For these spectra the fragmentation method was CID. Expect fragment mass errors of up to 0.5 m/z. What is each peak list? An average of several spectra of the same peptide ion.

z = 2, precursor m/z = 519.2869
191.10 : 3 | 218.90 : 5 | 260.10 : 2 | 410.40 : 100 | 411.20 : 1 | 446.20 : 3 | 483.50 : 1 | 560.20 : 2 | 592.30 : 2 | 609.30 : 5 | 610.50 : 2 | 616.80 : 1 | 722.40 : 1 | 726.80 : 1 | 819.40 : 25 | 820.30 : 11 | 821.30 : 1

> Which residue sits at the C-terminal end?
K (lysine).

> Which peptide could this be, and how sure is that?
FAPLYGELK [0.99]

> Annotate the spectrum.
y2: 260.10
y4: 446.20
y5: 609.30
y7: 819.40
y7++: 410.40
b2: 218.90
a2: 191.10
y7 isotope: 820.30

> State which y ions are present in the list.
y2, y4, y5 and y7.

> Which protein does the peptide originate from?
Putative oxidoreductase YceM (yceM, P75931), residues 125 to 133.

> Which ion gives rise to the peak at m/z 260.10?
The peak at m/z 260.10 is the ion y2, which here means the last 2 residues (LK), charge 1+.